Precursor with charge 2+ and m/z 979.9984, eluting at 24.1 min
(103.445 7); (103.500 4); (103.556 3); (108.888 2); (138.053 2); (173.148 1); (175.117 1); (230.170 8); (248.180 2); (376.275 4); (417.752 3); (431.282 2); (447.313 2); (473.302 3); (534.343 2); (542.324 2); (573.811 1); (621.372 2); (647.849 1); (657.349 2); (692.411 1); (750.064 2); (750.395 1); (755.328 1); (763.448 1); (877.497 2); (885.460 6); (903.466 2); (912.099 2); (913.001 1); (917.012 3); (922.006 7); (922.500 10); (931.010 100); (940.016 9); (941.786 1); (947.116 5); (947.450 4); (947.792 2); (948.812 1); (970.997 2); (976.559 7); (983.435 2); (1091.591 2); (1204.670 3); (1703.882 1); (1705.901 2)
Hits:
#1 (+229.16)-SRS(+79.97)DIDVNAASSAK(+229.16): 0.90
#2 (+229.16)-S(+79.97)RSDIDVNAASSAK(+229.16): 0.05
PTMs: a TMT 6/10/11-plex tag on the N-terminus, phosphorylation on S3 and a TMT 6/10/11-plex tag on K14; Calculated mass: 1957.9876 Da; Precursor mass error: -2.7 ppm; Cleavages seen: 11 of 13; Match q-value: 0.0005; From protein: CLIP-associating protein 1a isoform X1 (clasp1a, A0AB32TUP5)
Identified fragments for the leading candidate:
230.17  cleaved tag
376.28  y1
447.31  y2
473.30  b2
534.34  y3
542.32  b3-H3PO4
621.37  y4
657.35  b4-H3PO4
692.41  y5
755.33  b4
763.45  y6
877.50  y7
885.46  b6-H3PO4
931.01  precursor-H3PO4²⁺
971.00  precursor-H2O²⁺
976.56  y8
983.44  b6
1091.59  y9
1204.67  y10

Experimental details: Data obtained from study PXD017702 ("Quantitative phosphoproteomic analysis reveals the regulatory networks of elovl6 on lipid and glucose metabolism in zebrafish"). The sample analysed here came from Danio rerio. Conditions of this sample: material: liver; extract: IMAC phosphopeptide enrichment; tmt mix: wild type and elovl6 knockout livers. The protease used was trypsin. Which instrument and fragmentation? Q Exactive Plus and HCD.